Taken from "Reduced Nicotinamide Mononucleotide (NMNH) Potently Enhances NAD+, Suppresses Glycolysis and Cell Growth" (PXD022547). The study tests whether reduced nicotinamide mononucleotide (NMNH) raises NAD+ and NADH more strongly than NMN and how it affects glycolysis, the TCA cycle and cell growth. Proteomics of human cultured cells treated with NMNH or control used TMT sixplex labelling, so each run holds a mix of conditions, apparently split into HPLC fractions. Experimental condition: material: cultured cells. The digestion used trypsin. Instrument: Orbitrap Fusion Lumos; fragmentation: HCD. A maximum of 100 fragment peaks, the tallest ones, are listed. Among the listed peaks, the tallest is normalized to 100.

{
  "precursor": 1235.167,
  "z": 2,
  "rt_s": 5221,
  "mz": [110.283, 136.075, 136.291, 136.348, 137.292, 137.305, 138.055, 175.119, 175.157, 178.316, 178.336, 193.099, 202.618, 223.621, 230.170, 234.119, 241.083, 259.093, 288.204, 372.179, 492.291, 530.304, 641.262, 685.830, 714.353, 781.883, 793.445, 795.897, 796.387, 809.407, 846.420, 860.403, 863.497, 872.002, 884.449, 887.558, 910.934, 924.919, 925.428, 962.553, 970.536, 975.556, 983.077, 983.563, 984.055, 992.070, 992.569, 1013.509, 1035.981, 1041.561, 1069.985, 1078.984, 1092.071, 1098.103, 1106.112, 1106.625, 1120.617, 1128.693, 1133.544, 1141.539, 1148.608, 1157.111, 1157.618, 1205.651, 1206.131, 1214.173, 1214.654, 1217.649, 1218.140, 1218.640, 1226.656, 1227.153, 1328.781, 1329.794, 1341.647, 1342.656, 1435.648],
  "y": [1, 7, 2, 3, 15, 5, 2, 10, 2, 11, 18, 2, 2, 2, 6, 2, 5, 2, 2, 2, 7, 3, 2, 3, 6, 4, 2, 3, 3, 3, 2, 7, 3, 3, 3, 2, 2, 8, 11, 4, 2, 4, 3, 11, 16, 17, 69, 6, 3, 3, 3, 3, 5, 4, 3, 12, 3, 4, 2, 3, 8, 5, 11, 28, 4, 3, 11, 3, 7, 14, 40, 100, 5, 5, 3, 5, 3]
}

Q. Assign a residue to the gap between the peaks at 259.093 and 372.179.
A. A residue mass of 113.084, that of leucine or isoleucine (L/I), matches the observed gap of 113.086.

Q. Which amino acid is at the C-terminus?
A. Arginine (R).

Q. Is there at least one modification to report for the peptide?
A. Yes, this peptide has acetylation on the N-terminus and a TMT 6/10/11-plex tag on K14.

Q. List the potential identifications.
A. [+42.0106]-SELDQLRQEAEQLK[+229.1629]NQIR
ID confidence: 0.99

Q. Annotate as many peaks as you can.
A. [(1227.153, "precursor-NH3^2+i"), (1226.656, "precursor-NH3^2"), (992.070, "y_14^2"), (983.563, "y_14-NH3^2"), (175.119, "y_1"), (230.170, "whole tag"), (1329.794, "y_9+i"), (241.083, "b_2-H2O"), (1342.656, "b_11+i"), (1328.781, "y_9"), (1128.693, "y_7"), (884.449, "b_7"), (1341.647, "b_11"), (530.304, "y_4"), (1141.539, "b_9"), (983.077, "y_14-H2O^2"), (1106.112, "y_16^2"), (288.204, "y_2"), (372.179, "b_3"), (887.558, "y_5"), (970.536, "b_14^2"), (259.093, "b_2"), (793.445, "y_11^2")]

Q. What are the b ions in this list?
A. b2, b3, b7, b9, b11 and b14.